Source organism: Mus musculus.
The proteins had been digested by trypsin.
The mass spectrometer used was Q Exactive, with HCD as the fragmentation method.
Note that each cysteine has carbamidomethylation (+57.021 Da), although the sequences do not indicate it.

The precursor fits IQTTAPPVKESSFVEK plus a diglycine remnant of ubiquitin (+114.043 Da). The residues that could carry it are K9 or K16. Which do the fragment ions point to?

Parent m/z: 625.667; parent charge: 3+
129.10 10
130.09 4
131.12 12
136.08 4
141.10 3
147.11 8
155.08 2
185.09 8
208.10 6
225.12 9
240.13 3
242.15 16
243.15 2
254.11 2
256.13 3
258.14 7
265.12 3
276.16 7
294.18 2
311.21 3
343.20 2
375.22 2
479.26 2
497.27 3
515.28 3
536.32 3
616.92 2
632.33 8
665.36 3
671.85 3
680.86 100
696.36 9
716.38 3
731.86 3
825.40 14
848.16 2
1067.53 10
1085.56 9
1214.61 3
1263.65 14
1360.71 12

y1 at 147.11, y6 at 696.36 and y7 at 825.40: consistent with K9, not with K16. The modification resides on K9; written in full, IQTTAPPVK(+114.04)ESSFVEK.

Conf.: 99%
Ions assigned: 129.10 is y1-H2O, 130.09 is y1-NH3, 147.11 is y1, 225.12 is b2-NH3, 242.15 is b2, 258.14 is y2-H2O, 276.16 is y2, 343.20 is b3, 375.22 is y3, 497.27 is b5-H2O, 515.28 is b5, 536.32 is int(PPVK(+114.04)), 632.33 is y10^2+, 665.36 is int(PPVK(+114.04)E), 671.85 is y11-H2O^2+, 680.86 is y11^2+, 696.36 is y6, 716.38 is y12^2+, 825.40 is y7, 1067.53 is y8, 1263.65 is y10, 1360.71 is y11